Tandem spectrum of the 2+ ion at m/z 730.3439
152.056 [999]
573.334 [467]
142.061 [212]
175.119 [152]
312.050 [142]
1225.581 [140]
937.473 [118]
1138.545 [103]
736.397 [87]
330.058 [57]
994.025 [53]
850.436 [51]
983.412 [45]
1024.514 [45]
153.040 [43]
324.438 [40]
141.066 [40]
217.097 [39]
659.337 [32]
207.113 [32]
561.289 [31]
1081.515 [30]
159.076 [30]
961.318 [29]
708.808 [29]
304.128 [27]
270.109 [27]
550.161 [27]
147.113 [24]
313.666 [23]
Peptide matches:
  FSSGGSSNYPTLSR (high)
Modified residues: none
Chemical formula: C62H94N18O23
Monoisotopic mass: 1458.6739 Da
Error: -0.5 ppm
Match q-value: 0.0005
Source protein: AT-rich interactive domain-containing protein arid-1 (arid-1, A0A0K3AXH1)
Position in protein: 1219-1232
Observed mass: 1458.673 Da
Fragment ions:
m/z 175.119: y1
m/z 207.113: a2
m/z 217.097: b2-H2O
m/z 304.128: b3-H2O
m/z 573.334: y5
m/z 736.397: y6
m/z 850.436: y7
m/z 937.473: y8
m/z 1024.514: y9
m/z 1081.515: y10
m/z 1138.545: y11
m/z 1225.581: y12

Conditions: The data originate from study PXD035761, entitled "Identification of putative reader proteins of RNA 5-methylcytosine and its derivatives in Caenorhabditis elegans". Sample origin: Caenorhabditis elegans. RNA pulldown study to find proteins that read 5-methylcytosine (m5C) and its oxidised derivatives (hm5C, hm5Cm, f5C) in C. elegans. Biotinylated RNA baits carrying modified cytosines in single-strand, double-strand and loop contexts were incubated with whole-worm lysates from gravid adults, with beads-only and unmodified-C baits as controls, in biological triplicate. Protease used: trypsin. Analysis was carried out on Q Exactive. Note that fragments of known charge are reported as if singly charged.